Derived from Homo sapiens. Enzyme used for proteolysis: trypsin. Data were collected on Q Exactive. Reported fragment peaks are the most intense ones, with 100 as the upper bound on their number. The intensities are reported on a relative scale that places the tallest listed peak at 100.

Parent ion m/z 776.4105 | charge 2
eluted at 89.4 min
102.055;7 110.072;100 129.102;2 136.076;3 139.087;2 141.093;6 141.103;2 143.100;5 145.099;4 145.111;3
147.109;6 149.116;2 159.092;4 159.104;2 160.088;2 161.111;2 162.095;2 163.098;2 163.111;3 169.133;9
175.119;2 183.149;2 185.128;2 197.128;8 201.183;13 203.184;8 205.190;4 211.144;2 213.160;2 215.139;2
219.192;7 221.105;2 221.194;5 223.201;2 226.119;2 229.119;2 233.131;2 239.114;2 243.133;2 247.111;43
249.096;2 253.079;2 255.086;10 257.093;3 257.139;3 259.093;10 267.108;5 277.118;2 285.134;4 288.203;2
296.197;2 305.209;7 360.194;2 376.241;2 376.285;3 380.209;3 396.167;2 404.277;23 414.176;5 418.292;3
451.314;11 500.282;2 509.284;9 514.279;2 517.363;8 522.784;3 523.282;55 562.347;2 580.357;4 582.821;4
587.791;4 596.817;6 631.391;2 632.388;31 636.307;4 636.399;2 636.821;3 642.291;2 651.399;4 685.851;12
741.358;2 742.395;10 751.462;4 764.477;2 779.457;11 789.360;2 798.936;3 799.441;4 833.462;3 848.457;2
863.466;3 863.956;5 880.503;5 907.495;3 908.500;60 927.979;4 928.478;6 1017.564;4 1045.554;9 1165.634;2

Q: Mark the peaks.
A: 247.11: y2, 360.19: y3, 404.28: b1, 517.36: b2, 632.39: b3, 779.46: b4, 908.50: b5, 1045.55: b6, 523.28: b6 2+, 596.82: b7 2+, 514.28: b6-H2O 2+, 376.29: a1, 751.46: a4, 880.50: a5, 1017.56: a6, 183.15: LP-CO internal, 211.14: LP internal, 229.12: LD internal, 239.11: EH-CO internal, 249.10: EH-H2O internal, 257.14: HF-CO internal, 267.11: EH internal, 277.12: FE internal, 285.13: HF internal, 396.17: FEH-H2O internal, 414.18: FEH internal, 102.06: imm. E, 110.07: imm. H, 305.21: tag ion

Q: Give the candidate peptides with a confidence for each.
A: [iTRAQ8plex]-VLDFEHFLPM - 99%

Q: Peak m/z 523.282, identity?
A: Identity of m/z 523.282: b6 2+ - the first 6 residues (VLDFEH), charge 2+.

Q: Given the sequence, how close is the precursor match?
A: Compared with the calculated m/z (776.4128), the error amounts to -2.9 ppm.

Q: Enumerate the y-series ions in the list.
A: y2 and y3.